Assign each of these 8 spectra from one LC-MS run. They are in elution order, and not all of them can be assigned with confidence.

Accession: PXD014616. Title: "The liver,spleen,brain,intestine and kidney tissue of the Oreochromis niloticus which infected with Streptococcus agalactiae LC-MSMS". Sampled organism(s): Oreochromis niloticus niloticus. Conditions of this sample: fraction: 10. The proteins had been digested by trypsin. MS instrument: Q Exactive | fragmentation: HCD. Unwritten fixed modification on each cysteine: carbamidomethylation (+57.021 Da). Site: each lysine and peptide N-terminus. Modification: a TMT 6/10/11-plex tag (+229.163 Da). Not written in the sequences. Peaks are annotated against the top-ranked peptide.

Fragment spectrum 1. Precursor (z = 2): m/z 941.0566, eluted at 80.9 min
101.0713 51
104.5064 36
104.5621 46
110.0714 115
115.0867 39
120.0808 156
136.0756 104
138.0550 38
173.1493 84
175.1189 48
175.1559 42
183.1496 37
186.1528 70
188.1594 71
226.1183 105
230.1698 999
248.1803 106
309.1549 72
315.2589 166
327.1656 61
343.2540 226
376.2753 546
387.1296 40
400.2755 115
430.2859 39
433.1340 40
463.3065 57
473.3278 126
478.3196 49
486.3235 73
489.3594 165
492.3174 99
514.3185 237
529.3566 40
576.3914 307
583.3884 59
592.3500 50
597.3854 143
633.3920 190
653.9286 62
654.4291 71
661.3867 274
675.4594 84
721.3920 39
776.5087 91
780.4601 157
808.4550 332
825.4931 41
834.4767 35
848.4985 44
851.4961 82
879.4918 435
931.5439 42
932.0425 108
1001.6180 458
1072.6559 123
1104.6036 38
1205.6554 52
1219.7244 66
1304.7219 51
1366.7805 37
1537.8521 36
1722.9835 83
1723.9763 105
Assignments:
376.2753,y1
489.3594,y2
576.3914,y3
675.4594,y4
776.5087,y5
1001.6180,y7
1072.6559,y8
1219.7244,y9
1366.7805,y10
1537.8521,y12
343.2540,b1
400.2755,b2
514.3185,b3
661.3867,b4
808.4550,b5
879.4918,b6
1104.6036,b8
1205.6554,b9
1304.7219,b10
315.2589,a1
486.3235,a3
633.3920,a4
780.4601,a5
851.4961,a6
931.5439,parent-H2O²⁺
932.0425,parent-NH3²⁺
226.1183,int. PQ
309.1549,int. PQT-H2O
327.1656,int. PQT
101.0713,Q immonium
120.0808,F immonium
230.1698,intact tag
Potential peptides:
1. LGNFFAPQTVSLK picked at isotope +1	99%
Intensity explained: 74%
Backbone bonds with an ion: 11 of 12
Organism: Oreochromis niloticus
Order not fixed by the main ion series: P7-Q8

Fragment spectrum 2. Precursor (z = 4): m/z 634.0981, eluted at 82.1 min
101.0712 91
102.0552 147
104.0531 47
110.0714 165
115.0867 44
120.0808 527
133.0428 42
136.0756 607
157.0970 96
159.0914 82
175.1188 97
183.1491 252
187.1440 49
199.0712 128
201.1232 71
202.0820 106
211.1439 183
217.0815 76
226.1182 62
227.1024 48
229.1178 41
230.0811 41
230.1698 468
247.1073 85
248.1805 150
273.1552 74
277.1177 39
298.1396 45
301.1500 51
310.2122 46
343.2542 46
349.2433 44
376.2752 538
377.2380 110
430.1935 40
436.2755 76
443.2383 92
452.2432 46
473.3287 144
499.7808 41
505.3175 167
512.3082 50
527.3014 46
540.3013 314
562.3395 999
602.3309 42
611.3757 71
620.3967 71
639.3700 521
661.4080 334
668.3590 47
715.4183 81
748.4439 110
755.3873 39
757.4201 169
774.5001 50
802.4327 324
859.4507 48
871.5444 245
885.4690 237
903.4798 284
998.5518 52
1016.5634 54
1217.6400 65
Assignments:
376.2752,y1
505.3175,y2
562.3395,y3
661.4080,y4
871.5444,y6
436.2755,y6²⁺
377.2380,b1
540.3013,b2
639.3700,b3
802.4327,b4
903.4798,b5
1016.5634,b6
1217.6400,b9
885.4690,b5-H2O
998.5518,b6-H2O
349.2433,a1
512.3082,a2
611.3757,a3
157.0970,int. GV
183.1491,int. PL-CO
199.0712,int. ES-H2O
201.1232,int. IS
202.0820,int. SGG
211.1439,int. PL
217.0815,int. ES
227.1024,int. EP
229.1178,int. VE
301.1500,int. SGGV
310.2122,int. PLV
102.0552,E immonium
120.0808,F immonium
136.0756,Y immonium
230.1698,intact tag
Potential peptides:
1. FYVYTISGGVESEPLVGEK picked at isotope +1	99%
Intensity explained: 77%
Backbone bonds with an ion: 12 of 18
Organism: Oreochromis niloticus
Order not fixed by the main ion series: S7-G9, V10-E13, P14-L15

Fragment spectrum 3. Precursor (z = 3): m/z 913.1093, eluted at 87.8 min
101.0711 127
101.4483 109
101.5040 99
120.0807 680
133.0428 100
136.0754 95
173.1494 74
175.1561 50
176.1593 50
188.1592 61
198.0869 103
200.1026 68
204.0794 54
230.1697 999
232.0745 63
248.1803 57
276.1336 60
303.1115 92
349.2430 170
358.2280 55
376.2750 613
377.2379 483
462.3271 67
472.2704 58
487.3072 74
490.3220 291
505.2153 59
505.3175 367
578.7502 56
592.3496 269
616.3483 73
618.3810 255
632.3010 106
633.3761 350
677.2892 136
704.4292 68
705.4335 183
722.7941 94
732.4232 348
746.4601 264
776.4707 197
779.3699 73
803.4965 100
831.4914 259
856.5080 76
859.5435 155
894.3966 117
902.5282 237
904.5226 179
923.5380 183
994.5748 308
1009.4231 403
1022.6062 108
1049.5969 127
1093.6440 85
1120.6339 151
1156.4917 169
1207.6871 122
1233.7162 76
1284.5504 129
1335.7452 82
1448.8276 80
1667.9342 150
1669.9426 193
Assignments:
376.2750,y1
505.3175,y2
633.3761,y3
746.4601,y4
859.5435,y5
1022.6062,y6
358.2280,b1
472.2704,b2
632.3010,b3
779.3699,b4
894.3966,b5
1009.4231,b6
1156.4917,b7
1284.5504,b8
487.3072,y2-H2O
616.3483,y3-NH3
303.1115,int. CAA
101.0711,Q immonium
120.0807,F immonium
133.0428,C(cam) immonium
136.0754,Y immonium
230.1697,intact tag
Potential peptides:
1. QNCFDDFQCAAQYLIQEK picked at isotope +1	98%
Intensity explained: 47%
Backbone bonds with an ion: 14 of 17
Organism: Oreochromis niloticus
Order not fixed by the main ion series: C9-Q12

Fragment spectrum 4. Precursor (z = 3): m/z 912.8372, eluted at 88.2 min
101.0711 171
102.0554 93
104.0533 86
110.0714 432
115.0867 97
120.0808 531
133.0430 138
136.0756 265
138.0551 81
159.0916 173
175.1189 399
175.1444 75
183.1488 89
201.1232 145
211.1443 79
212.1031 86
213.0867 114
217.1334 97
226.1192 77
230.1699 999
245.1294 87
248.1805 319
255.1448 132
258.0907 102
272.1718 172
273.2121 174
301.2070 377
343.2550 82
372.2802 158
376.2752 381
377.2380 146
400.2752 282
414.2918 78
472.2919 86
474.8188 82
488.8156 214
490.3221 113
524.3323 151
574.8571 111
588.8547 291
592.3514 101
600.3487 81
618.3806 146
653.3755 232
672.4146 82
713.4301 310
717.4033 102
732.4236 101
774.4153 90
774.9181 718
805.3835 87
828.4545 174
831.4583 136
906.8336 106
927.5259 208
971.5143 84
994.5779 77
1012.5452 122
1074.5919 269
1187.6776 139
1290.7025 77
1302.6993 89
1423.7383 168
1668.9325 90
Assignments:
175.1189,y1
272.1718,y2
472.2919,y4
600.3487,y5
713.4301,y6
828.4545,y7
927.5259,y8
1074.5919,y9
1187.6776,y10
1302.6993,y11
488.8156,b4²⁺
524.3323,b5²⁺
588.8547,b6²⁺
653.3755,b7²⁺
717.4033,b8²⁺
774.9181,b9²⁺
831.4583,b10²⁺
255.1448,y2-NH3
906.8336,parent-NH3³⁺
101.0711,Q immonium
102.0554,E immonium
120.0808,F immonium
230.1699,intact tag
Potential peptides:
1. KLFEAEEQDLFVDIQSLPR picked at isotope +1	99%
Intensity explained: 50%
Backbone bonds with an ion: 14 of 18
Organism: Oreochromis niloticus
Order not fixed by the main ion series: K1-E4, S16-L17

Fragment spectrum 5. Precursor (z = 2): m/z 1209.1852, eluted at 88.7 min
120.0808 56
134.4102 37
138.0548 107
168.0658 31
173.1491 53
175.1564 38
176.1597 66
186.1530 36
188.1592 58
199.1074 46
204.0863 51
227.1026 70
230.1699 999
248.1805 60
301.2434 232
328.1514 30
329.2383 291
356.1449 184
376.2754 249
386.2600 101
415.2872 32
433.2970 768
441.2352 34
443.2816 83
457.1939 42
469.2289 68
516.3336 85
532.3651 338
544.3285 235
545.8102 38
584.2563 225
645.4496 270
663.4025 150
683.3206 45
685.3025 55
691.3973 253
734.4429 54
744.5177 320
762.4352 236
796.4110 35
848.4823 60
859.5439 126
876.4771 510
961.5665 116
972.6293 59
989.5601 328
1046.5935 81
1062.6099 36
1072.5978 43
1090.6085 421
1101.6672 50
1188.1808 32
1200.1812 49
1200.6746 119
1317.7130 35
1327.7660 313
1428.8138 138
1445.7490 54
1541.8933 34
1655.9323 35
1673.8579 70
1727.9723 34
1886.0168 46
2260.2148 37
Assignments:
376.2754,y1
433.2970,y2
532.3651,y3
645.4496,y4
744.5177,y5
859.5439,y6
972.6293,y7
1101.6672,y8
1327.7660,y10
1428.8138,y11
1541.8933,y12
1655.9323,y13
329.2383,b1
386.2600,b2
443.2816,b3
544.3285,b4
691.3973,b5
762.4352,b6
876.4771,b7
989.5601,b8
1090.6085,b9
1445.7490,b12
1673.8579,b14
1886.0168,b16
1072.5978,b9-H2O
301.2434,a1
415.2872,a3
516.3336,a4
663.4025,a5
734.4429,a6
848.4823,a7
961.5665,a8
1062.6099,a9
1200.1812,parent-H2O²⁺
1200.6746,parent-NH3²⁺
199.1074,int. TP
227.1026,int. PE
328.1514,int. TPE
356.1449,int. PEE
441.2352,int. ITPE
457.1939,int. TPEE
469.2289,int. PEEI
584.2563,int. PEEID
683.3206,int. PEEIDV
120.0808,F immonium
230.1699,intact tag
Potential peptides:
1. VGGTFANITPEEIDVLVGK	99%
Precursor error: -2.5 ppm
Intensity explained: 90%
Backbone bonds with an ion: 17 of 18
Organism: Oreochromis niloticus
Cleavage: one end was not made by the enzyme
Order not fixed by the main ion series: P10-E11

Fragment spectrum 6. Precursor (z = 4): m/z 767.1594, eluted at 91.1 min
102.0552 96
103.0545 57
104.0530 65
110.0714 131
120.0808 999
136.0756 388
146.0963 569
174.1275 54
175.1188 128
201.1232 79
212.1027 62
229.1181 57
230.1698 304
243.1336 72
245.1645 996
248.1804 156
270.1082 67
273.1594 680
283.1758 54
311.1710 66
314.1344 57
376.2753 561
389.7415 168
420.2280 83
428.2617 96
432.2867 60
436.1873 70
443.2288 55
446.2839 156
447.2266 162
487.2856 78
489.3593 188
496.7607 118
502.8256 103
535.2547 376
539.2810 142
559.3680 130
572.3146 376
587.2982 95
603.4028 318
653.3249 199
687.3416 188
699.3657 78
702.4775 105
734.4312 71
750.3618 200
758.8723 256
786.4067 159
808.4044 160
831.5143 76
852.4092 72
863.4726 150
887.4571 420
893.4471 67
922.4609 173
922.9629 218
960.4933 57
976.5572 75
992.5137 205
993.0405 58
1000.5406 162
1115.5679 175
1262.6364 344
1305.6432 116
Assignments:
376.2753,y1
489.3593,y2
603.4028,y3
702.4775,y4
831.5143,y5
487.2856,b2
699.3657,b4
893.4471,b6
447.2266,b6²⁺
992.5137,b7
496.7607,b7²⁺
1305.6432,b10
653.3249,b10²⁺
758.8723,b13²⁺
808.4044,b14²⁺
922.4609,b16²⁺
212.1027,int. PGG
270.1082,int. DPG
311.1710,int. PGGV
314.1344,int. PTD
539.2810,int. PGGVLD
102.0552,E immonium
110.0714,H immonium
120.0808,F immonium
230.1698,intact tag
922.9629,b16²⁺ 13C
Potential peptides:
1. AWPDHGVPTDPGGVLDFLEEVNLK picked at isotope +2	99%
Intensity explained: 41%
Backbone bonds with an ion: 13 of 23
Organism: Oreochromis niloticus
Order not fixed by the main ion series: A1-W2, P3-D4, H5-G6, P8-D10, P11-G13, L15-D16, F17-E19

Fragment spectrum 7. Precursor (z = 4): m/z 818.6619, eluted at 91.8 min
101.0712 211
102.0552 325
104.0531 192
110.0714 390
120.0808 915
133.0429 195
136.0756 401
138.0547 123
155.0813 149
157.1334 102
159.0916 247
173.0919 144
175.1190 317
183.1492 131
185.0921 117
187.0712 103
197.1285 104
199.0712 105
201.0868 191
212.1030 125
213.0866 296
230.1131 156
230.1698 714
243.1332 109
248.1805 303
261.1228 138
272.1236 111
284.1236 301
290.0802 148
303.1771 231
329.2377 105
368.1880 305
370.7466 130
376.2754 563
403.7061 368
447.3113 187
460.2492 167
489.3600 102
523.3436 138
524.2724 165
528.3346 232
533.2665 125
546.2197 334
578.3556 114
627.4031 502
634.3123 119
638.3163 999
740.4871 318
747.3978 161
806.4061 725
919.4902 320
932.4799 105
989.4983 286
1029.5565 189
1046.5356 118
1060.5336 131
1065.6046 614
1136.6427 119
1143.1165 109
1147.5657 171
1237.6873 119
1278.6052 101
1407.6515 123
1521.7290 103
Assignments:
175.1190,y1
303.1771,y2
524.2724,b2
638.3163,b3
806.4061,b5
919.4902,b6
1407.6515,y13-H2O
1521.7290,y14-NH3
284.1236,int. APD
101.0712,Q immonium
104.0531,M immonium
110.0714,H immonium
120.0808,F immonium
136.0756,Y immonium
230.1698,intact tag
Potential peptides:
1. YMNPAIVAPDGFDIIDLSAGGQLHQ(deam)DQR	20%
2. YMNPAIVAPDGFDIIDLSAGGQLHQDQR picked at isotope +1	20%
3. YMNPAIVAPDGFDIIDLSAGGQ(deam)LHQDQR	15%

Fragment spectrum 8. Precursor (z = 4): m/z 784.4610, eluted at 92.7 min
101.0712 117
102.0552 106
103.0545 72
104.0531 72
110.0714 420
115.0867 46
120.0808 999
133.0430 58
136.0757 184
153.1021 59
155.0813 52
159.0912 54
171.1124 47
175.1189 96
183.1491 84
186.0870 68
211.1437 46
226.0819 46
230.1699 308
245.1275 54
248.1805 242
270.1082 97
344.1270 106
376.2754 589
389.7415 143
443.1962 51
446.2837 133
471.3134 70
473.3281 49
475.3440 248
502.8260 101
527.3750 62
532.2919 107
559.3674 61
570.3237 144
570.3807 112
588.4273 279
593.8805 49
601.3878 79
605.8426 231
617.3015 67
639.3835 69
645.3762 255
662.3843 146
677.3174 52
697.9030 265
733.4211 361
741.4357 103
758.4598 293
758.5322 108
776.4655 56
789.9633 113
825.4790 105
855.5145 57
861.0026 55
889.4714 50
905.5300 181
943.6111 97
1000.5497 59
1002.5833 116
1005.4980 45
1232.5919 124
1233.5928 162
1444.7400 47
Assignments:
376.2754,y1
475.3440,y2
588.4273,y3
758.5322,y5
943.6111,y7
855.5145,b6
1002.5833,b7
570.3237,b8²⁺
605.8426,b9²⁺
662.3843,b10²⁺
697.9030,b11²⁺
733.4211,b12²⁺
789.9633,b13²⁺
825.4790,b14²⁺
861.0026,b15²⁺
171.1124,int. LG
186.0870,int. GQ
101.0712,Q immonium
102.0552,E immonium
110.0714,H immonium
120.0808,F immonium
230.1699,intact tag
Potential peptides:
1. AAQIELFHALAAIAAENNLGQGILVK picked at isotope +1	95%
Intensity explained: 56%
Backbone bonds with an ion: 15 of 25
Organism: Oreochromis niloticus
Order not fixed by the main ion series: A1-L6, E16-L19, G20-Q21, G22-I23